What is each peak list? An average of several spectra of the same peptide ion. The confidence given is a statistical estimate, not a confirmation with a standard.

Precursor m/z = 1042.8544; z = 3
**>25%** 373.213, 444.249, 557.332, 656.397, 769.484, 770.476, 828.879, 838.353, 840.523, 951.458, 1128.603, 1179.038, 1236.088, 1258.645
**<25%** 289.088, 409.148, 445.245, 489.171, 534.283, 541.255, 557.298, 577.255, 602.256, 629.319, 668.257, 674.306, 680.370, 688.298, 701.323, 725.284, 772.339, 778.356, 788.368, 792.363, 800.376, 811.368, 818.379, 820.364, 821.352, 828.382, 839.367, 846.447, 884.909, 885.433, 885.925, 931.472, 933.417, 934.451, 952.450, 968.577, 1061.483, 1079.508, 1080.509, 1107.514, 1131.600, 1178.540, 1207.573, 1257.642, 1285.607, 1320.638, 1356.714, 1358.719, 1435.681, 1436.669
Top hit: TATFC[Carbamidomethyl]SGILQ[Deamidated]Q[Deamidated]LDYGLVEC[Carbamidomethyl]QALVLAPTR
Certainty: firm, 99%
Modified residues: carbamidomethylation on C5, deamidation on Q10, deamidation on Q11 and carbamidomethylation on C19
Formula: C137H220N34O45S2
Theoretical neutral mass: 3125.5413 Da
Backbone bonds with an ion: 14 of 27
Protein: Eukaryotic initiation factor 4A (Q41741)
Protein's organism: Zea mays
Order not shown by the fragments: T1-S6, Q10-L16, P26-R28
Peak assignments:
289.09,int C[Carbamidomethyl]Q
373.21,y3
409.15,int TFC[Carbamidomethyl]
444.25,y4
445.25,y4 iso1
489.17,int EC[Carbamidomethyl]QA
557.33,y5
629.32,y11^2
656.40,y6
668.26,b6
725.28,b7
769.48,y7
770.48,y7 iso1
820.36,b8-H2O
838.35,b8
839.37,b8 iso1
840.52,y8
951.46,b9
952.45,b9 iso1
968.58,y9
1128.60,y10
1257.64,y11
1258.65,y11 iso1
1356.71,y12

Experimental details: The sample was sourced from Zea mays. Tandem mass spectra were obtained by CID.